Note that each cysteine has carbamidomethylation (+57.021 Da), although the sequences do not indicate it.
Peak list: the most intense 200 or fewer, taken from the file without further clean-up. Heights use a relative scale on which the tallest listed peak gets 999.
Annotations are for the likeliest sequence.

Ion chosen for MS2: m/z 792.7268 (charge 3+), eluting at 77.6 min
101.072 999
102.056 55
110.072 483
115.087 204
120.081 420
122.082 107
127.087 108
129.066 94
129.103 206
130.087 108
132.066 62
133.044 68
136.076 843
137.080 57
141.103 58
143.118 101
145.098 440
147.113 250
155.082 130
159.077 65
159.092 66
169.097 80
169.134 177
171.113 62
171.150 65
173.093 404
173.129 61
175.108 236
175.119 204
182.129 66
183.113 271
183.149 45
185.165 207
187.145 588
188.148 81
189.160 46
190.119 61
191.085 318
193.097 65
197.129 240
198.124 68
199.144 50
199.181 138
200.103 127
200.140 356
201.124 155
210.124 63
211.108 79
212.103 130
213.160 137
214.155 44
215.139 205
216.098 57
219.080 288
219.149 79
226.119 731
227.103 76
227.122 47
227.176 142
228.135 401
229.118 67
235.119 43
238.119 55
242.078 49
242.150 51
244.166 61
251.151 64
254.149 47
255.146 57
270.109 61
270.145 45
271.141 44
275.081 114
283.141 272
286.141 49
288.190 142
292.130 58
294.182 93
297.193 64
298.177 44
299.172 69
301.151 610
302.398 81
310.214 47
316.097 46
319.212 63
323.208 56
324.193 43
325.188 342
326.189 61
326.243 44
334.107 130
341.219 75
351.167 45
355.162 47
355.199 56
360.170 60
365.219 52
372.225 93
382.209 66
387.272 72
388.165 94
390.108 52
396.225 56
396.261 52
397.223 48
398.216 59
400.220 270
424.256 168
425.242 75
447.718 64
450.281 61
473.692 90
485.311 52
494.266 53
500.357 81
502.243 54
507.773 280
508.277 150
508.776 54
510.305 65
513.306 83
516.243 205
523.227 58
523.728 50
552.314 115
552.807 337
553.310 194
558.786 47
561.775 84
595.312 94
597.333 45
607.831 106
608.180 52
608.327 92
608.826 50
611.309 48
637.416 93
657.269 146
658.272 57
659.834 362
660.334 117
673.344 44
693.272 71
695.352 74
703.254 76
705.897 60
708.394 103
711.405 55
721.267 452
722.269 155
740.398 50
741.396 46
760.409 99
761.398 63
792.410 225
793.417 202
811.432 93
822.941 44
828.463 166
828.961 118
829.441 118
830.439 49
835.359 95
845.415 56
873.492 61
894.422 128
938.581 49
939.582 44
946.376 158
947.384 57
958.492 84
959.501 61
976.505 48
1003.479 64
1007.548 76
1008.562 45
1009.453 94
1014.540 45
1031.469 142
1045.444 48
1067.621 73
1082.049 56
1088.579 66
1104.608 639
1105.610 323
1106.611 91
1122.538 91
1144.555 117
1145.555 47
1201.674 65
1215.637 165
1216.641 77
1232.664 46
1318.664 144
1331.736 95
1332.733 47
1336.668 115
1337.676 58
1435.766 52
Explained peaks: 147.113 -> y1+, 294.182 -> y2+, 365.219 -> y3+, 183.113 -> y3++, 494.266 -> y4+, 595.312 -> y5+, 708.394 -> y6+, 1007.548 -> y8+, 1104.608 -> y9+, 552.807 -> y9++, 1232.664 -> y10+, 1331.736 -> y11+, 828.463 -> y14++, 219.080 -> b2+, 334.107 -> b3+, 608.180 -> b6+, 721.267 -> b7+, 946.376 -> b9+, 1045.444 -> b10+, 129.103 -> y1-H2O+, 130.087 -> y1-NH3+, 1215.637 -> y10-NH3+, 607.831 -> y10-H2O++, 155.082 -> b2-CH4SO+, 270.109 -> b3-CH4SO+, 316.097 -> b3-H2O+, 657.269 -> b7-CH4SO+, 703.254 -> b7-H2O+, 191.085 -> a2+, 693.272 -> a7+, 228.135 -> internal GGL, 275.081 -> internal CGG, 283.141 -> internal QPG, 325.188 -> internal PQV, 382.209 -> internal VQPG, 388.165 -> internal CGGL, 390.108 -> internal DCGG, 396.225 -> internal GLPQ, 397.223 -> internal PGK(gg), 424.256 -> internal PQVV, 510.305 -> internal PGK(gg)L, 552.314 -> internal PQVVQ, 740.398 -> internal PGK(gg)LTE, 101.072 -> Q immonium, 102.056 -> E immonium, 120.081 -> F immonium, 133.044 -> C(cam) immonium, 326.189 -> internal PQV isotope, 553.310 -> y9++ isotope, 658.272 -> b7-CH4SO+ isotope, 722.269 -> b7+ isotope, 741.396 -> internal PGK(gg)LTE isotope, 828.961 -> y14++ isotope, 947.384 -> b9+ isotope, 1105.610 -> y9+ isotope, 1106.611 -> y9+ 2nd isotope, 1216.641 -> y10-NH3+ isotope, 1332.733 -> y11+ isotope
Candidate peptides:
1. M(ox)ADCGGLPQVVQPGK(gg)LTEAFK (confidence 99%)
Mods: oxidation on M1 and a diglycine remnant of ubiquitin on K15
Elemental formula: C102H166N28O33S2
Share of listed intensity explained: 37%
Cleavages seen: 15 of 20

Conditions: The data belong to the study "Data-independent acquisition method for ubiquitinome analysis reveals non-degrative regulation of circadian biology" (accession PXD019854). Species: Homo sapiens. Recorded for this sample: strain: U2OS; material: cells; treatment: MG132 (proteasome inhibitor); dose: 10 µM; time: 4 h; medium: DMEM with 10% fetal bovine serum; extract: diGly (K-ε-GG) antibody enrichment; fraction: pool P2. Protein cleavage by trypsin. Acquisition details: instrument Q Exactive, fragmentation HCD.